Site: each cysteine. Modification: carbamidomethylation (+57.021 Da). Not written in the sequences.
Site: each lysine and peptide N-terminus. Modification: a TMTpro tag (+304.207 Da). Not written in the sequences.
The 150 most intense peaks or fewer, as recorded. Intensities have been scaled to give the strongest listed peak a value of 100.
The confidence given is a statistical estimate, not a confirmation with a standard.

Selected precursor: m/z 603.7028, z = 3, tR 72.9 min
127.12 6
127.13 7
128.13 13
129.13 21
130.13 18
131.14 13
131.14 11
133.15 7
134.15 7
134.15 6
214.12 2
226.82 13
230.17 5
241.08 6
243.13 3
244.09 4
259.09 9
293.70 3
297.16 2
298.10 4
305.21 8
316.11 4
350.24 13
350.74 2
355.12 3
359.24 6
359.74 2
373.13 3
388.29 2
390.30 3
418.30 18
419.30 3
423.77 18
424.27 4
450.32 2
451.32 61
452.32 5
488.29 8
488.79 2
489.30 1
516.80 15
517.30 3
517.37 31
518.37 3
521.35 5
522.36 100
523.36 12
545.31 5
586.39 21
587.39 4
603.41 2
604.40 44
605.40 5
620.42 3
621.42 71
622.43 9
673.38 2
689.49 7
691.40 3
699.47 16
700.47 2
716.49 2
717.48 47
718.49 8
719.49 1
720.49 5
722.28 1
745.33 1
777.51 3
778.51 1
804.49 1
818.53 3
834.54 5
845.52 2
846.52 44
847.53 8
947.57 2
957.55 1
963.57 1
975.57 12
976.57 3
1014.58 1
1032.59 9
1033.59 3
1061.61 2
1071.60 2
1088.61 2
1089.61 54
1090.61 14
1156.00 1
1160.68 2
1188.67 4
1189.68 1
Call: LVSIEEGGVVAK
Conf.: confident
PTMs: only the fixed ones
Monoisotopic mass: 1808.0904 Da
Source protein: Holliday junction branch migration complex subunit RuvA (ruvA, Q6MKB7)
Residues: 133-144
Taxon: Bdellovibrio bacteriovorus
Measured neutral mass: 1808.087 Da
Residues whose order the peaks leave open: S3-I4
Fragment assignments: y2 at 522.36, y3 at 621.42, y1 at 451.32, b8 at 1089.61, b4 at 717.48, b5 at 846.52, b2 at 517.37, b3-H2O at 586.39, reporter at 129.13, reporter at 130.13, b1 at 418.30, b4-H2O at 699.47, b8 M+1 at 1090.61, reporter at 128.13, reporter at 131.14, b6 at 975.57, y2 M+1 at 523.36, reporter at 131.14, y3 M+1 at 622.43, internal EE at 259.09, b7 at 1032.59, b4 M+1 at 718.49, cleaved tag at 305.21, b5 M+1 at 847.53, reporter at 133.15, reporter at 134.15, reporter at 127.13, a4 at 689.49, reporter at 127.12, internal EE-H2O at 241.08, reporter at 134.15, y4 at 720.49, y6 at 834.54, y1 M+1 at 452.32, internal EEG-H2O at 298.10, internal EEG at 316.11, b9 at 1188.67, internal EGG at 244.09, b3-H2O M+1 at 587.39, y5 at 777.51, internal EEGG at 373.13, internal IE at 243.13, a1 at 390.30, b6 M+1 at 976.57, b2 M+1 at 518.37, b7 M+1 at 1033.59, a5 at 818.53, b1 M+1 at 419.30, internal GGV at 214.12, b8-H2O at 1071.60, a8 at 1061.61, a9 at 1160.68, b4-H2O M+1 at 700.47, y3-H2O at 603.41, a6 at 947.57, b9 M+1 at 1189.68, y7 at 963.57, y5 M+1 at 778.51, b6-H2O at 957.55, b4 M+2 at 719.49, b7-H2O at 1014.58

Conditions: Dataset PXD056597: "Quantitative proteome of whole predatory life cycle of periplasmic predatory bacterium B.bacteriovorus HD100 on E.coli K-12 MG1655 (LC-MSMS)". This one is from Bdellovibrio bacteriovorus HD100. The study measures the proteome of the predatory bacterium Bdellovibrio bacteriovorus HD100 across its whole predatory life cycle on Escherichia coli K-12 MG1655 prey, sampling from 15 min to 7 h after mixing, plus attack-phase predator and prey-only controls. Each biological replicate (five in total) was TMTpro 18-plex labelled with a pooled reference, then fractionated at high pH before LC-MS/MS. Sample details: strain: HD100 and K-12 MG1655; material: cell pellet; genotype: wild type; medium: Ca/HEPES buffer. Proteins were digested with trypsin. Tandem mass spectra were obtained on Orbitrap Fusion Lumos.